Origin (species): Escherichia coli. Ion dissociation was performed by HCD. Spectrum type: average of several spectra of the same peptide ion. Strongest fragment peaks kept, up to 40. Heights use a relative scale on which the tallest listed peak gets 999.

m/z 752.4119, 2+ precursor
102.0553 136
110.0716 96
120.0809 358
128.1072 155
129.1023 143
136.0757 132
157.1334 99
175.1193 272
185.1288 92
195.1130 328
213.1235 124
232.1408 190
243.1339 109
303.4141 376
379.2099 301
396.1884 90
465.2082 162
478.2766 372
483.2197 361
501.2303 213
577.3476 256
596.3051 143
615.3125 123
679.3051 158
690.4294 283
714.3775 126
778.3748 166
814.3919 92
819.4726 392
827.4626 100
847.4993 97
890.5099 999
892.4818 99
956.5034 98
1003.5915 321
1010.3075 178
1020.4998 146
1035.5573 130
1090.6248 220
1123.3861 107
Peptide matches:
1) [+42.0106]-LGSNSLAELVVFGR, very strong, 99%
Intensity explained: 70% | Protein: Fumarate reductase flavoprotein subunit (frdA, P00363)
Explained peaks:
102.0553 136 immonium E
110.0716 96 none
120.0809 358 immonium F
128.1072 155 a1
129.1023 143 none
136.0757 132 none
157.1334 99 none
175.1193 272 y1
185.1288 92 a2
195.1130 328 b2-H2O
213.1235 124 b2
232.1408 190 y2
243.1339 109 internal-EL
303.4141 376 none
379.2099 301 y3
396.1884 90 b4-H2O
465.2082 162 none
478.2766 372 y4
483.2197 361 b5-H2O
501.2303 213 b5
577.3476 256 y5
596.3051 143 b6-H2O
615.3125 123 none
679.3051 158 none
690.4294 283 y6
714.3775 126 none
778.3748 166 none
814.3919 92 b8
819.4726 392 y7
827.4626 100 none
847.4993 97 none
890.5099 999 y8
892.4818 99 none
956.5034 98 none
1003.5915 321 y9
1010.3075 178 none
1020.4998 146 none
1035.5573 130 none
1090.6248 220 y10
1123.3861 107 none